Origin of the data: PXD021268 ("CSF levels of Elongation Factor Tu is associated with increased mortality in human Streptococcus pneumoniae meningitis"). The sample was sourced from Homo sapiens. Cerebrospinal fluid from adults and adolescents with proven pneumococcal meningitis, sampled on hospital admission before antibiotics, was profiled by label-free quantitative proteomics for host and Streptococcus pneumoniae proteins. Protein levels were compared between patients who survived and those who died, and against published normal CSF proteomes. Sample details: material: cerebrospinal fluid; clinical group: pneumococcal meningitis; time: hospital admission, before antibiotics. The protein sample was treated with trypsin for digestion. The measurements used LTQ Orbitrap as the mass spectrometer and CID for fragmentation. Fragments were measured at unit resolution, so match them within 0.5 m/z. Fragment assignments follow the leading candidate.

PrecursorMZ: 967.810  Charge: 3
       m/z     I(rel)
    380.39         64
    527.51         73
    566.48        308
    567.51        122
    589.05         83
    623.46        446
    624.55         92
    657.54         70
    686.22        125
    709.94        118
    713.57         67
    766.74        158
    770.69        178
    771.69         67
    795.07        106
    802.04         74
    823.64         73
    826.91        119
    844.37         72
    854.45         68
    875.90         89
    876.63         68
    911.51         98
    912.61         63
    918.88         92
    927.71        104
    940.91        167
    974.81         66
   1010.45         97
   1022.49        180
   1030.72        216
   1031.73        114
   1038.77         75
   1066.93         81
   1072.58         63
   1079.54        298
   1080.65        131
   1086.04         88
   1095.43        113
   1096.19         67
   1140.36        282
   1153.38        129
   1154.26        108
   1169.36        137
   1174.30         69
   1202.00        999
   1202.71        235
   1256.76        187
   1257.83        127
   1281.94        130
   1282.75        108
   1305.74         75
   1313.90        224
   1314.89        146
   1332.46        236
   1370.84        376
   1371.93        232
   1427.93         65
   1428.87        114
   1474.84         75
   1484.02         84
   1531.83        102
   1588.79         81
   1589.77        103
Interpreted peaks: 566.48 -> y5; 567.51 -> y5 13C; 657.54 -> y12^2; 686.22 -> y13^2; 709.94 -> b12^2; 713.57 -> y6; 766.74 -> b13^2; 795.07 -> b14^2; 823.64 -> b15^2; 854.45 -> b7; 940.91 -> y17^2; 1022.49 -> b9; 1038.77 -> b19^2; 1095.43 -> b20^2; 1153.38 -> y21^2; 1202.00 -> y22^2; 1256.76 -> y11; 1257.83 -> y11 13C; 1281.94 -> y23^2; 1305.74 -> b11; 1313.90 -> y12; 1314.89 -> y12 13C; 1332.46 -> y24^2; 1370.84 -> y13; 1371.93 -> y13 13C; 1484.02 -> y14; 1531.83 -> b13; 1588.79 -> b14
Suggested sequence: THTC[Carbamidomethyl]PPC[Carbamidomethyl]PAPE[Carbamidomethyl]LLGGPSVFLFPPKPK
Conf.: 0.70
Lower-ranked matches: anything else, 0.30